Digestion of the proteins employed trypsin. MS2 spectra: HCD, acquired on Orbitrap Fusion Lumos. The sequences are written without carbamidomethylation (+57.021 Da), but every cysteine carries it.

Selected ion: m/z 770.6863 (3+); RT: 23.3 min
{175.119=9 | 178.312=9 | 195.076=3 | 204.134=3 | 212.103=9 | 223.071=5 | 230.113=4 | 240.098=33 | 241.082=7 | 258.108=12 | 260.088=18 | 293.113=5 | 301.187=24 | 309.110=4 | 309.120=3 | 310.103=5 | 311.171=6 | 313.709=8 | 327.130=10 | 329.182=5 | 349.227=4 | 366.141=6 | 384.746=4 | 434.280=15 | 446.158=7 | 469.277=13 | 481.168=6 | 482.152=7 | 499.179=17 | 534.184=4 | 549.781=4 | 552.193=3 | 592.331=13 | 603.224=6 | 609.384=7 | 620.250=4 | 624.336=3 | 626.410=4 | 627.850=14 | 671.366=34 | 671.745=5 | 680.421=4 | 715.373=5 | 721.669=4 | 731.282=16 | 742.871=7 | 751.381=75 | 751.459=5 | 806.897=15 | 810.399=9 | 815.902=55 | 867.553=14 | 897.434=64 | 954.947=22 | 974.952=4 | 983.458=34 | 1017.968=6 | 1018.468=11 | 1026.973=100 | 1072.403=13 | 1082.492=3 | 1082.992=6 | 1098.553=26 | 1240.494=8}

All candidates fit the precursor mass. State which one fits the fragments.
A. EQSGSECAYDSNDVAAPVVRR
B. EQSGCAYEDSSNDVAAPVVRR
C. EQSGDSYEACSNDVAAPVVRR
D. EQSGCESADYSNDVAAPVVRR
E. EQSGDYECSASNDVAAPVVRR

The peptide is EQSGDYECSASNDVAAPVVRR (E). Looking at matched b and y ions, we get 12 for A, 12 for B, 13 for C, 13 for D and 17 for E.

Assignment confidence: 99%
What each peak is: 175.119 y1, 626.410 y5, 313.709 y5(2+), 349.227 y6(2+), 384.746 y7(2+), 867.553 y8, 434.280 y8(2+), 592.331 y11(2+), 627.850 y12(2+), 671.366 y13(2+), 751.381 y14(2+), 815.902 y15(2+), 897.434 y16(2+), 954.947 y17(2+), 983.458 y18(2+), 1026.973 y19(2+), 258.108 b2, 609.384 y5-NH3, 680.421 y6-NH3, 751.459 y7-NH3, 742.871 y14-NH3(2+), 806.897 y15-H2O(2+), 974.952 y18-NH3(2+), 1017.968 y19-H2O(2+), 1018.468 y19-NH3(2+), 1082.492 y20-NH3(2+), 240.098 b2-H2O, 241.082 b2-NH3, 327.130 b3-H2O, 499.179 b5-H2O, 230.113 a2, 260.088 internal SGD, 293.113 internal YE, 1082.992 y20-NH3(2+) 13C